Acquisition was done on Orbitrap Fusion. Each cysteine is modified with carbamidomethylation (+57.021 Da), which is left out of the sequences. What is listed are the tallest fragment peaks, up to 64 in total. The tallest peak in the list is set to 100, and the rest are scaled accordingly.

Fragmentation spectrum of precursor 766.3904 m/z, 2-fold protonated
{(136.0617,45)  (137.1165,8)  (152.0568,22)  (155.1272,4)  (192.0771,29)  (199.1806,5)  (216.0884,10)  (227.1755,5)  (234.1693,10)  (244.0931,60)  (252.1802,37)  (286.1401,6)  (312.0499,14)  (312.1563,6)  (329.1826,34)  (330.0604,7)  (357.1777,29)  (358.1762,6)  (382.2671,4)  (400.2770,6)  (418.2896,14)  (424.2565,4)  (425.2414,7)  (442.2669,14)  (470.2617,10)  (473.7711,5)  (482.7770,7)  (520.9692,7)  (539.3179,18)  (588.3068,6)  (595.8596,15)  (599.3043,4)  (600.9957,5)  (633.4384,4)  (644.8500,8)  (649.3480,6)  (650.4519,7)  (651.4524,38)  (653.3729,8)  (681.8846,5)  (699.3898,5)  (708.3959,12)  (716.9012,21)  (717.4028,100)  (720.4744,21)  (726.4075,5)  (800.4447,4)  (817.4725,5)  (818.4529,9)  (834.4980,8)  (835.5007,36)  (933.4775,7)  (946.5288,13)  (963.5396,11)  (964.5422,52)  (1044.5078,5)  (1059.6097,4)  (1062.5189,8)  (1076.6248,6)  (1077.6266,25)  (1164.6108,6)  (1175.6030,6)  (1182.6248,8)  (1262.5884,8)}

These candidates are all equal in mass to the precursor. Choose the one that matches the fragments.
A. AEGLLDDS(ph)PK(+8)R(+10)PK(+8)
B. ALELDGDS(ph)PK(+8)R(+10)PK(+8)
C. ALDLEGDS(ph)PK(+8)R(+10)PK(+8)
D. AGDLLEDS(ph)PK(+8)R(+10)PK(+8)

Best fit: D

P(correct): 0.99
Matched peaks: 137.1165 (y1-H2O); 155.1272 (y1); 199.1806 (int. LL-CO); 227.1755 (int. LL); 234.1693 (y2-H2O); 244.0931 (b3); 252.1802 (y2); 286.1401 (int. GDL); 329.1826 (a4); 357.1777 (b4); 358.1762 (b4 M+1); 400.2770 (y3-H2O); 418.2896 (y3); 442.2669 (a5); 470.2617 (b5); 482.7770 (y8-H3PO4^2); 539.3179 (y9-H3PO4^2); 588.3068 (y9^2); 595.8596 (y10-H3PO4^2); 599.3043 (b6); 644.8500 (y10^2); 651.4524 (y5); 653.3729 (y11-H3PO4^2); 681.8846 (y12-H3PO4^2); 717.4028 (precursor-H3PO4^2); 720.4744 (y6-H3PO4); 800.4447 (y6-H2O); 818.4529 (y6); 835.5007 (y7-H3PO4); 933.4775 (y7); 964.5422 (y8-H3PO4); 1044.5078 (y8-H2O); 1062.5189 (y8); 1077.6266 (y9-H3PO4); 1175.6030 (y9); 1182.6248 (b11-H3PO4); 1262.5884 (b11-H2O)